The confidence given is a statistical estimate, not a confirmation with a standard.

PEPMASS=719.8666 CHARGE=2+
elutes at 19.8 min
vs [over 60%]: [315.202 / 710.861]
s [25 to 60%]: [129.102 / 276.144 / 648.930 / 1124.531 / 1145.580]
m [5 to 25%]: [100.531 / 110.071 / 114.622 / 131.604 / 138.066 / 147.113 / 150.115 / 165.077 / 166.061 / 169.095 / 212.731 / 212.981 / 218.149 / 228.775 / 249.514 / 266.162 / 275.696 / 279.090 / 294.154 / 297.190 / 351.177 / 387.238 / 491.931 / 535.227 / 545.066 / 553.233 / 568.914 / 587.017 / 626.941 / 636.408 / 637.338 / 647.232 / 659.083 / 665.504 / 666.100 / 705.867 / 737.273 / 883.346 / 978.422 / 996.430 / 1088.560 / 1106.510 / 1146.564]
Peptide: [+27.9949]-HKGSDSDQLKPAK
Est. probability: 85%
Close rivals: none found
Mods: formylation on the N-terminus
Chemical formula: C60H99N19O22
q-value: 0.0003
Protein match: Electron transfer flavoprotein-ubiquinone oxidoreductase, mitochondrial (Etfdh, Q921G7)
Location: 487-499
Neutral mass: 1437.719 Da
Identified fragments:
  315.20 y3+
  710.86 p-H2O++
  129.10 y1-H2O+
  1145.58 y11+
  1124.53 b10+
  276.14 b2-H2O+
  110.07 immonium H
  1106.51 b10-H2O+
  996.43 b9+
  266.16 a2+
  218.15 y2+
  294.15 b2+
  978.42 b9-H2O+
  147.11 y1+
  535.23 b5-H2O+
  166.06 b1+
  737.27 b7-H2O+
  1088.56 y10+
  637.34 y12++
  553.23 b5+
  297.19 y3-H2O+
  351.18 b3+
  883.35 b8+
  169.10 internal-PA
  138.07 a1+

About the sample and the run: Biological source: Mus musculus. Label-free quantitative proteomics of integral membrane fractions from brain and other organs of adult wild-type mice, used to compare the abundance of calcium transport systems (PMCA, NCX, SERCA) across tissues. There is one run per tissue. The sample: genotype: wild type; material: heart; extract: integral membrane fraction (carbonate-extracted); time: adult. The digestion used trypsin.